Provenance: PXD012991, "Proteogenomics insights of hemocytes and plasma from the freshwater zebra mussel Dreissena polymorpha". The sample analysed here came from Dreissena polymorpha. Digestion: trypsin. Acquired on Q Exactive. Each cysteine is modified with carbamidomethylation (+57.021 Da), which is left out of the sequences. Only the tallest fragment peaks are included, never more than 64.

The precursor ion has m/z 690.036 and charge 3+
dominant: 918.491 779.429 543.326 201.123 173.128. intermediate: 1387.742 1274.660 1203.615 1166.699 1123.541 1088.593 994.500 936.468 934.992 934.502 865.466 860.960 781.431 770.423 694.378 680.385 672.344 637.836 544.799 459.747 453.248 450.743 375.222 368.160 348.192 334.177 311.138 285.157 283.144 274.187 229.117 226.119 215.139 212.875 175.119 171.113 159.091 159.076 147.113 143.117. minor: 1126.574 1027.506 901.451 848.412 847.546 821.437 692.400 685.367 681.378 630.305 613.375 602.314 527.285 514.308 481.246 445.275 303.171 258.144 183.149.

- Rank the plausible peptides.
  TVFYGLIADGIHTHPSALR (0.99)

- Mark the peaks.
  143.117 GL-CO internal
159.076 SA internal
171.113 GL internal
173.128 a2
175.119 y1
201.123 b2
283.144 FY-CO internal
311.138 FY internal
334.177 YGL internal
348.192 b3
368.160 FYG internal
450.743 y8-H2O++
459.747 y8++
481.246 FYGL internal
543.326 y5
544.799 y10++
602.314 y11++
637.836 y12++
680.385 y6
685.367 y13-H2O++
694.378 y13++
770.423 y15-H2O++
779.429 y15++
781.431 y7
860.960 y16++
918.491 y8
934.502 y17++
1088.593 y10
1203.615 y11
1274.660 y12
1387.742 y13

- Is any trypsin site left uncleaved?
  None present.